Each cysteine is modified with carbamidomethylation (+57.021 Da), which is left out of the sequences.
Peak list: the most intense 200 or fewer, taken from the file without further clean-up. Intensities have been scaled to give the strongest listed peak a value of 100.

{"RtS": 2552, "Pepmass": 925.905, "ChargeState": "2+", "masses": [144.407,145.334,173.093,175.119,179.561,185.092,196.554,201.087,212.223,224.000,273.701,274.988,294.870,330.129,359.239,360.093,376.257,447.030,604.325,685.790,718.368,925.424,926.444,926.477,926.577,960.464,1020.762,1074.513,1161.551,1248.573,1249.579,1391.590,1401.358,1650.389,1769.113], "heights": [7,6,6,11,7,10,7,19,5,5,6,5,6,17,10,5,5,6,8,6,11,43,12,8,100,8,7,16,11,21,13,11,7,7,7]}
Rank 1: AEELCSSNNQNNMALR
Confidence in the match: very strong
Calculated monoisotopic mass: 1849.8047 Da
Explained intensity: 37%
Bond coverage: 10 of 15
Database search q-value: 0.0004
From protein: Plexin b2a, tandem duplicate 1 (PLXNB2, A0A671Y1Q8)
Species: Sparus aurata
Neutral mass: 1849.795 Da
Residues the ladder does not order: A1-E2, L4-C5, N9-Q10, N12-M13, A14-L15
Peak labels:
173.09  a2
175.12  y1
201.09  b2
330.13  b3
359.24  y3
604.33  y5
718.37  y6
960.46  y8
1074.51  y9
1161.55  y10
1248.57  y11
1249.58  y11 iso1
1391.59  y12-NH3

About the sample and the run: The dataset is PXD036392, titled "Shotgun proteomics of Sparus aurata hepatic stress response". Source species: Sparus aurata. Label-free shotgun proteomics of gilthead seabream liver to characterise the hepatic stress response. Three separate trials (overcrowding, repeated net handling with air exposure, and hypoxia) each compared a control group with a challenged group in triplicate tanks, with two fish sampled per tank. The sample: material: liver; trial: net handling; time: 45 days. The protease used was trypsin. Analysis was carried out on Q Exactive.